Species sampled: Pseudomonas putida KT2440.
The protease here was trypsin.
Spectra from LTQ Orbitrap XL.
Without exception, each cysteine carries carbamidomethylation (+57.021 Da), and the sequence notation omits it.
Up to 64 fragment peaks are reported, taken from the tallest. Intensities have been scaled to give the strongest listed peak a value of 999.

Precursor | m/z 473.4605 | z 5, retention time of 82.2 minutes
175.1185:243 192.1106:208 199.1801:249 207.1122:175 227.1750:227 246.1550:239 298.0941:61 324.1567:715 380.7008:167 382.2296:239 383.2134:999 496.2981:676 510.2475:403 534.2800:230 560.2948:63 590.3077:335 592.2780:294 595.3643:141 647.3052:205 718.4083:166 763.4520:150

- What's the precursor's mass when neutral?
  Neutral mass: 2362.266 Da; formula: (m/z − 1.00728) × 5.

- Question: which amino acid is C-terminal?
  Arginine, i.e. R.

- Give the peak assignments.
  175.1185 -> y1 +R | 246.1550 -> y2 +A | 383.2134 -> y3 +H | 192.1106 -> y3++ | 496.2981 -> y4 +L | 595.3643 -> y5 +V | 763.4520 -> y7 +PA | 382.2296 -> y7++ | 560.2948 -> y11++ | 298.0941 -> b2 +HC | 510.2475 -> b4 +IV | 647.3052 -> b5 +H | 324.1567 -> b5++ | 380.7008 -> b6++ +L | 534.2800 -> b14+++ | 590.3077 -> b16+++ +PA | 199.1801 -> int(LI-CO) | 227.1750 -> int(LI)

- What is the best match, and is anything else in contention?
  - HCIVHLIDKKPDGSPAVLHAR (0.99)

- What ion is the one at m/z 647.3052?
  m/z 647.3052 is identified as b5, representing the first 5 residues (HCIVH), charge 1+.